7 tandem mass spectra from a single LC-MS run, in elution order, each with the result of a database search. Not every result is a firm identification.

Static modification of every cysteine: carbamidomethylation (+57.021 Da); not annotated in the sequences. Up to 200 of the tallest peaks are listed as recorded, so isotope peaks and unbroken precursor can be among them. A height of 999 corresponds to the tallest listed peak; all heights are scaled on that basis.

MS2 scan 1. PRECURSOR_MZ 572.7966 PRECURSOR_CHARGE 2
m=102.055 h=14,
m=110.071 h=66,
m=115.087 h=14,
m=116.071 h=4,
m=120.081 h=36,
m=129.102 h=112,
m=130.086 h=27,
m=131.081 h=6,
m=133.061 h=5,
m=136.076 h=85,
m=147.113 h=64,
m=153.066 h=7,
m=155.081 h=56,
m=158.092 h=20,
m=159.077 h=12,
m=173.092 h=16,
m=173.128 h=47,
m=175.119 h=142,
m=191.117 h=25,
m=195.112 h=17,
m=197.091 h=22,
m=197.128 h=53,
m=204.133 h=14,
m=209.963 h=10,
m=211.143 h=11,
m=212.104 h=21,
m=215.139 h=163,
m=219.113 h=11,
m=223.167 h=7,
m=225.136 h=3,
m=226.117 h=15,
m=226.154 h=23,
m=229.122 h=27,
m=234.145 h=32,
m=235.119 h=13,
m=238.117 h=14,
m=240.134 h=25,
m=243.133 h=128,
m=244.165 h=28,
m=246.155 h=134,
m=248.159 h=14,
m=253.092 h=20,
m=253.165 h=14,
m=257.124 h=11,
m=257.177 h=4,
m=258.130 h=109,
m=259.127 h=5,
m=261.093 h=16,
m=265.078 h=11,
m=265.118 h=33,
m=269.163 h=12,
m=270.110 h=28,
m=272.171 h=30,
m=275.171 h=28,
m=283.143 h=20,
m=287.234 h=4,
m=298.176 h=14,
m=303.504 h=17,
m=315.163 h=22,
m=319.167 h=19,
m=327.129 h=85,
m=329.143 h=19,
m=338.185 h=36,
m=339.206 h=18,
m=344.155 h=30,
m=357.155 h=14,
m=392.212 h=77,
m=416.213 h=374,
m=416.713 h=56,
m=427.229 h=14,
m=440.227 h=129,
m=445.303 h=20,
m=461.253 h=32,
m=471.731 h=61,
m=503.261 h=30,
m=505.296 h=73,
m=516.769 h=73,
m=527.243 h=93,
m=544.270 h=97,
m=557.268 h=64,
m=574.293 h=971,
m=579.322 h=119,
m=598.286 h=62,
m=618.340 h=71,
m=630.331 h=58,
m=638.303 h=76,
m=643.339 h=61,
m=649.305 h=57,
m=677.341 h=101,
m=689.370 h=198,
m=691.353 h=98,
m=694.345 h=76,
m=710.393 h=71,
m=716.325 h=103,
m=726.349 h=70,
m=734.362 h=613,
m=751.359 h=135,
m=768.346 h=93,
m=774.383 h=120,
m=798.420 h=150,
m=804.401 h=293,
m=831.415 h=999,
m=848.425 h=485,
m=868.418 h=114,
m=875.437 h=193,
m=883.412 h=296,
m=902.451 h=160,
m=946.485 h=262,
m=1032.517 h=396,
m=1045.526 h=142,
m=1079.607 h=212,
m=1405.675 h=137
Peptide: ELAPGGDLSASK
Est. probability: 99%
Theoretical neutral mass: 1143.5772 Da | Cleavages seen: 8 of 11 | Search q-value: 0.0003
Matched peaks:
102.06  a1
129.10  y1-H2O
130.09  y1-NH3
147.11  y1
212.10  int(PGG)
215.14  a2
226.12  int(APG)
234.15  y2
243.13  b2
327.13  int(PGGD)
392.21  y4
416.21  y9 2+
416.71  y9 2+ M+1
505.30  y5
527.24  int(PGGDLS)
677.34  y7
734.36  y8
831.42  y9
902.45  y10

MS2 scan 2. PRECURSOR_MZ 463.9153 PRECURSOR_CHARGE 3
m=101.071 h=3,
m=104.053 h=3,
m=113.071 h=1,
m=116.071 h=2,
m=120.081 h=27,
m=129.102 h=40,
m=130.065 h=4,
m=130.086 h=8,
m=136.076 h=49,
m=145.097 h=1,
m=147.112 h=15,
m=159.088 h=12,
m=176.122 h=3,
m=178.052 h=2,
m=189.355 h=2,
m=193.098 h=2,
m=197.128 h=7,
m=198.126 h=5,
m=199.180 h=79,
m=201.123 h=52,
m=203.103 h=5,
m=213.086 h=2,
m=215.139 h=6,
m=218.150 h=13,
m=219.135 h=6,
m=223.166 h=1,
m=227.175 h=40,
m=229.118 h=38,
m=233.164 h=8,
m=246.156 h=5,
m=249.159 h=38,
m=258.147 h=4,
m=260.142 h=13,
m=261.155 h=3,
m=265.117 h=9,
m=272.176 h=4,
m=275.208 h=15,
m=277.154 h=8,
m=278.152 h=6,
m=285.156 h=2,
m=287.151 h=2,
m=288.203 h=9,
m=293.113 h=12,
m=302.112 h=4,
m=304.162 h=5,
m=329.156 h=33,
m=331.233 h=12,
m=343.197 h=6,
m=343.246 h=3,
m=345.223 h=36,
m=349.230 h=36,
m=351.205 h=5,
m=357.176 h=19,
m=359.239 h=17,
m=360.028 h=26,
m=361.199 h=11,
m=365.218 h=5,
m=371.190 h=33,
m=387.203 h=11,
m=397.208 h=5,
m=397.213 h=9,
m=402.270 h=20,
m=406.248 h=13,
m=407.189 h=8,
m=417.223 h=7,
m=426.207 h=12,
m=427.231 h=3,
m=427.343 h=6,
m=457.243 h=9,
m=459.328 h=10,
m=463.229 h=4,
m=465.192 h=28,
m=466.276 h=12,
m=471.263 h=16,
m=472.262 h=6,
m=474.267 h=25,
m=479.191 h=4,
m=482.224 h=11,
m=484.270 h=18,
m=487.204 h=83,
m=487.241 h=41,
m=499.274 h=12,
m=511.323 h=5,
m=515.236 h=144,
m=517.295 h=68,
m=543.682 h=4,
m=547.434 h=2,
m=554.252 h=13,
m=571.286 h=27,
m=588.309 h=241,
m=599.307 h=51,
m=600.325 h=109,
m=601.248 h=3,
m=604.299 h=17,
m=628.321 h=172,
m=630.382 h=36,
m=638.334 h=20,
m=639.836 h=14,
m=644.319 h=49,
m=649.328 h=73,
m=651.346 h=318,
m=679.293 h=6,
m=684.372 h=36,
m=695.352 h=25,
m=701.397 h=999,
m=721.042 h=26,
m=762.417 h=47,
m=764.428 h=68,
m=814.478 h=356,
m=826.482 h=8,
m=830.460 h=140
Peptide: GRDWIIDQMKK
Est. probability: 90%
Theoretical neutral mass: 1388.7235 Da | Cleavages seen: 7 of 10 | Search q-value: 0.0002
Matched peaks:
101.07  imm. Q
104.05  imm. M
129.10  y1-H2O
130.09  y1-NH3
147.11  y1
275.21  y2
329.16  b3
406.25  y3
487.24  a4
515.24  b4
600.33  a5
628.32  b5
649.33  y5
762.42  y6

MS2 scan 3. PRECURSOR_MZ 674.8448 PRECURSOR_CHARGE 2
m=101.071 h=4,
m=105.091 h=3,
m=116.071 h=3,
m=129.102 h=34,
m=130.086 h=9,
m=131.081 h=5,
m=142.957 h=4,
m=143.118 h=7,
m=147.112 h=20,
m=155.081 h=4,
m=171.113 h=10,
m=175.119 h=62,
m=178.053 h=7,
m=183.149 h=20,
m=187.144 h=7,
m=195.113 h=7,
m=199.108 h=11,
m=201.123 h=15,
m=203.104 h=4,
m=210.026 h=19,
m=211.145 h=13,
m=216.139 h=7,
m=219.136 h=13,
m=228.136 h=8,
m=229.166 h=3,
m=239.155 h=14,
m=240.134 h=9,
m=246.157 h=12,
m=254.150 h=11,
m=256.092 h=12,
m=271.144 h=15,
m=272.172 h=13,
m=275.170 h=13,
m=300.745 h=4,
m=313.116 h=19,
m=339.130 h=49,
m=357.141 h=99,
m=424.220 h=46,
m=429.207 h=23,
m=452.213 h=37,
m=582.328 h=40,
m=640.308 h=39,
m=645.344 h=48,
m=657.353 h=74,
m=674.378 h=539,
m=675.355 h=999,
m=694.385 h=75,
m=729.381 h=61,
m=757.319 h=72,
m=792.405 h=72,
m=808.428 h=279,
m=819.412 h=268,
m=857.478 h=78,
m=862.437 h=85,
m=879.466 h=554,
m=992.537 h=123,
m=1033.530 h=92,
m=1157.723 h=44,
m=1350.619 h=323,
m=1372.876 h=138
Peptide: (pyro)-QSGTLANDLYRK
Est. probability: 99%
Theoretical neutral mass: 1347.6783 Da | Cleavages seen: 6 of 11 | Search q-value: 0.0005
Matched peaks:
101.07  imm. Q
129.10  y1-H2O
130.09  y1-NH3
147.11  y1
256.09  b3
339.13  b4-H2O
357.14  b4
452.21  b5-H2O
694.39  y5
808.43  y6
862.44  y7-NH3
879.47  y7

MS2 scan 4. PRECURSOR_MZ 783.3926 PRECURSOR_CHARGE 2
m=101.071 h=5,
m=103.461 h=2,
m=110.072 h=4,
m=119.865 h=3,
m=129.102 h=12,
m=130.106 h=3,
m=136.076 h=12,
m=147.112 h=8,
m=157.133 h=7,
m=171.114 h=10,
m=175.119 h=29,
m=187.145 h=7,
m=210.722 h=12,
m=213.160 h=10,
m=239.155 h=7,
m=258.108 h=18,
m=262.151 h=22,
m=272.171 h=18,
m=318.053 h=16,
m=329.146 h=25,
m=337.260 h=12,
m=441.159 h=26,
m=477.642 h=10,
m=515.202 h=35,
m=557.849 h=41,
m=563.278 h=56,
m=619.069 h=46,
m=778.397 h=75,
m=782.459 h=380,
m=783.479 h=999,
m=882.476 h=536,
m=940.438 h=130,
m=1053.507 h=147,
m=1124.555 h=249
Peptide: LAQEAIYVDVSDSR
Est. probability: 90%
Theoretical neutral mass: 1564.7733 Da | Cleavages seen: 5 of 13 | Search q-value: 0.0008
Matched peaks:
101.07  imm. Q
136.08  imm. Y
157.13  a2
175.12  y1
258.11  int(QE)
262.15  y2
329.15  int(AQE)
563.28  y5
940.44  y8
1124.56  y10

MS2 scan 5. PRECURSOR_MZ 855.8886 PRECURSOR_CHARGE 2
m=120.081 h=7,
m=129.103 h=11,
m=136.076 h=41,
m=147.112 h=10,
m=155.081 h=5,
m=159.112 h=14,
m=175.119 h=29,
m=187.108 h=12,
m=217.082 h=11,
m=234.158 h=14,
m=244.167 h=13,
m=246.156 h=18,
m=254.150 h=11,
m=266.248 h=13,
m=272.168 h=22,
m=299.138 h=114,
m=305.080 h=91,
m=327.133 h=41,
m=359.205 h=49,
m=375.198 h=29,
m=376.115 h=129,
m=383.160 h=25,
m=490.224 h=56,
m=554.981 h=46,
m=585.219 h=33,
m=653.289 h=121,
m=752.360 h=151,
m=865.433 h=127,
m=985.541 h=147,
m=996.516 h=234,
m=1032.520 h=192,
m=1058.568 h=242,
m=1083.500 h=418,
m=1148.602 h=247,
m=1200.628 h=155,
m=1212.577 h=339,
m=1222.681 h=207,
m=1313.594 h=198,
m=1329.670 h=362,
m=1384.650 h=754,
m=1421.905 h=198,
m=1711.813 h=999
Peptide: YYATESMLVYDEAR
Est. probability: 99%
Theoretical neutral mass: 1709.7607 Da | Cleavages seen: 11 of 13 | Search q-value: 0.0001
Matched peaks:
136.08  imm. Y
175.12  y1
217.08  int(ES)
246.16  y2
299.14  a2
327.13  b2
375.20  y3
490.22  y4
653.29  y5
752.36  y6
865.43  y7
1083.50  y9
1212.58  y10
1313.59  y11
1384.65  y12

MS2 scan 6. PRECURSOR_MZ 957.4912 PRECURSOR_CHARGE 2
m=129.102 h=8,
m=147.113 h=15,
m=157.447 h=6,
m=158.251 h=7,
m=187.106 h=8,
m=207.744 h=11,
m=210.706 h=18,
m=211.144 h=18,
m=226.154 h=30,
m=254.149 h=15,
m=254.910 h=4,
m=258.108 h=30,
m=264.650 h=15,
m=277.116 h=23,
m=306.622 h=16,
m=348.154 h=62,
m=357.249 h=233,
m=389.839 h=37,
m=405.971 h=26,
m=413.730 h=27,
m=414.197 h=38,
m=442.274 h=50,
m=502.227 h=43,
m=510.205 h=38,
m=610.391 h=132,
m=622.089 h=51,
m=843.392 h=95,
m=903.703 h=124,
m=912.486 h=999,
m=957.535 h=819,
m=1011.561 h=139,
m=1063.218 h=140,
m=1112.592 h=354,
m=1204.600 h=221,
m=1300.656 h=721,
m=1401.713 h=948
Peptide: AADVGVTGMTVPTASNPLGR
Est. probability: 90%
Theoretical neutral mass: 1912.9677 Da | Cleavages seen: 8 of 19 | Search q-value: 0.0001
Matched peaks:
211.14  int(PL)
258.11  b3
414.20  b5
442.27  y4
912.49  y9
1011.56  y10
1112.59  y11
1300.66  y13
1401.71  y14

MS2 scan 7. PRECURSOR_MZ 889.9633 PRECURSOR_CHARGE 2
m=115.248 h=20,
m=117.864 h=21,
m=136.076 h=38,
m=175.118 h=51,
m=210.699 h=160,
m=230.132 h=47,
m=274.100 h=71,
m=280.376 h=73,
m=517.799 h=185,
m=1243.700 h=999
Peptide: DSAYVDASLIEIVVER
Est. probability: 60%
Matched peaks:
136.08  imm. Y
175.12  y1
274.10  b3
1243.70  y11

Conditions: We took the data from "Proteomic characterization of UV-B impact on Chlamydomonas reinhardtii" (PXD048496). The biological source of the sample is Chlamydomonas reinhardtii. Sample conditions: material: cells, membrane-enriched pellet; treatment: UV-B; time: 16 h; medium: High Salt Medium. Digestion: trypsin. Mass spectrometer: Q Exactive HF.